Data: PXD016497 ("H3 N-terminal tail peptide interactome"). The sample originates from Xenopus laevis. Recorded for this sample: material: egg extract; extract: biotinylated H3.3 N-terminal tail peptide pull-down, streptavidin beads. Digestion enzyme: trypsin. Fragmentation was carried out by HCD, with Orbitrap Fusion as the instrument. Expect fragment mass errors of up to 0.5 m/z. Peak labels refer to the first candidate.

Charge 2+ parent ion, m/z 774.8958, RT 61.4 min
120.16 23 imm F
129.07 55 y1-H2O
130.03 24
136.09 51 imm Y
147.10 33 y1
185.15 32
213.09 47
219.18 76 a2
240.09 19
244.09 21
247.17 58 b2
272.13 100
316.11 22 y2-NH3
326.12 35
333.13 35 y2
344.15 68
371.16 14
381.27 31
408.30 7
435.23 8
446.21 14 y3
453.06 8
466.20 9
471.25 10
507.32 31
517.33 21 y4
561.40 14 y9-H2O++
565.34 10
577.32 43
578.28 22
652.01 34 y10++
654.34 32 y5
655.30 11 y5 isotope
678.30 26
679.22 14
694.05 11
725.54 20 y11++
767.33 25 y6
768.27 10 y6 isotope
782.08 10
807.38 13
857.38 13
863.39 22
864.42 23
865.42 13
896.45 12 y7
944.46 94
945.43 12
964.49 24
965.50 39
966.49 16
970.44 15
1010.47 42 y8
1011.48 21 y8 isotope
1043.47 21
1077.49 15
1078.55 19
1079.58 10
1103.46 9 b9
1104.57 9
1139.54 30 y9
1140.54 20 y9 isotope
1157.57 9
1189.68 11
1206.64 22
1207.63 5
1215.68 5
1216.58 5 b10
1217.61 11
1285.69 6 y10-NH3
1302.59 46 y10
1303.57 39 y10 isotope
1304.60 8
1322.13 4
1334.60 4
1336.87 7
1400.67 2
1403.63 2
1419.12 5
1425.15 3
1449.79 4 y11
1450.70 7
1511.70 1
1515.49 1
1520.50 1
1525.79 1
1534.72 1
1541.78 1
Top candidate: VFYENEIHALWK
Est. probability: 99%
Competing matches: none
Molecular formula: C75H105N17O19 | Calculated monoisotopic mass: 1547.7773 Da | Mass error: -0.1 ppm | Share of listed intensity explained: 42% | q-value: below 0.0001 | Order taken from the database: none